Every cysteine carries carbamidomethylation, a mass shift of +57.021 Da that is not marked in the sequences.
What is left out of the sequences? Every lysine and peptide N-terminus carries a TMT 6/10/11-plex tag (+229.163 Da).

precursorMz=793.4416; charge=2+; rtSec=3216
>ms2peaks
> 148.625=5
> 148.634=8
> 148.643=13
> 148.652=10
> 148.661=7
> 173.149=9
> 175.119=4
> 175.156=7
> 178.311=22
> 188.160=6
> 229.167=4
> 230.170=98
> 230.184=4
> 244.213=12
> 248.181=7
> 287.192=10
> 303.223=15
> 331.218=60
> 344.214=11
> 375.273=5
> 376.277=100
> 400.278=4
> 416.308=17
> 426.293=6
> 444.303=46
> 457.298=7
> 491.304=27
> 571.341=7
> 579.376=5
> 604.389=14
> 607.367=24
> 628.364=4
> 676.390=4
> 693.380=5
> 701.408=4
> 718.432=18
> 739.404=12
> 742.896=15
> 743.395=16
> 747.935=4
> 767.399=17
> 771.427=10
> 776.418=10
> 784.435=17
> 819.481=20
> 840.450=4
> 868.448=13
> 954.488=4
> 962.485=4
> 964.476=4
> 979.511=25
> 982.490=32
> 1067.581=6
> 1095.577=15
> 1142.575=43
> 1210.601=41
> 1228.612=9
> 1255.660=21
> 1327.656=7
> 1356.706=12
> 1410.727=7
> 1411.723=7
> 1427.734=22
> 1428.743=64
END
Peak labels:
m/z 376.277: y1 +K
m/z 491.304: y2 +D
m/z 604.389: y3 +I
m/z 718.432: y4 +N
m/z 819.481: y5 +T
m/z 979.511: y6 +C
m/z 1142.575: y7 +Y
m/z 1255.660: y8 +I
m/z 331.218: b1 +T
m/z 444.303: b2 +I
m/z 607.367: b3 +Y
m/z 767.399: b4 +C
m/z 868.448: b5 +T
m/z 982.490: b6 +N
m/z 1095.577: b7 +I
m/z 1210.601: b8 +D
m/z 701.408: y4-NH3
m/z 962.485: y6-NH3
m/z 426.293: b2-H2O
m/z 964.476: b6-H2O
m/z 303.223: a1
m/z 416.308: a2
m/z 579.376: a3
m/z 739.404: a4
m/z 840.450: a5
m/z 954.488: a6
m/z 1067.581: a7
m/z 784.435: p-H2O++
m/z 230.170: cleaved tag
Peptide candidates:
#1 TIYCTNIDK, confident, 99%
Mods: only the fixed ones
Matched intensity: 67%
Bonds covered: 8 of 8
Precursor neutral mass: 1584.869 Da
Order not fixed by the main ion series: none

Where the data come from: The material is from Arabidopsis thaliana. The study asks how the phytochromobilin synthase gene HY2 takes part in the salt stress response of Arabidopsis. Seedlings of wild type (Col-4) and the hy2 mutant were treated with 200 mM NaCl or water (mock) for 5 h. Proteins were compared by TMT6-labelled quantitative proteomics with peptide pre-fractionation. Conditions of this sample: strain: Col-4; material: seedlings; genotype: wild type; medium: half-strength Murashige and Skoog, 1% sucrose, agar; fraction: 5. The enzyme used for digestion was trypsin. Fragmentation was carried out by HCD, with Orbitrap Fusion Lumos as the instrument.